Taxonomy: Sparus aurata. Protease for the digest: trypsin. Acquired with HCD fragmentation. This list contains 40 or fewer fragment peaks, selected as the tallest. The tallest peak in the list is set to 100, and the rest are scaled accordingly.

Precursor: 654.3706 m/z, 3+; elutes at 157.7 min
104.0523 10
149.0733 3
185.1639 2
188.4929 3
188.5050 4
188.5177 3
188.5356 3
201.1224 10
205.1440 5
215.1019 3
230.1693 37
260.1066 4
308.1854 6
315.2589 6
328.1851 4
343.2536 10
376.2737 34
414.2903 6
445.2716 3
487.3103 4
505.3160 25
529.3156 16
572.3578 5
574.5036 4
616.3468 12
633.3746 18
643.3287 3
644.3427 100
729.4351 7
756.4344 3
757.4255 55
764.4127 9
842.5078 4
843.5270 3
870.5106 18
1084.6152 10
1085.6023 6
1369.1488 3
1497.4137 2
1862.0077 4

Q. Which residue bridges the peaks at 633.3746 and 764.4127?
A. gap=131.0381; residue=methionine (M); residue mass=131.0405

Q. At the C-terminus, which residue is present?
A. K, that is, lysine.

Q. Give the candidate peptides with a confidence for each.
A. [TMT6plex]-LADDLLVDIMQEK[TMT6plex]
Confidence in the match: 99%

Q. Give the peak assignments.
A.
immonium M	104.05
int(VD)	215.10
cleaved tag	230.17
int(MQ)	260.11
y3-18^2	308.19
a1	315.26
int(LVD)	328.19
b1	343.25
y1	376.27
b2	414.29
y2-18	487.31
y2	505.32
b3	529.32
y3-17	616.35
y3	633.37
b4	644.34
a5	729.44
b5	757.43
y4	764.41
a6	842.51
b6	870.51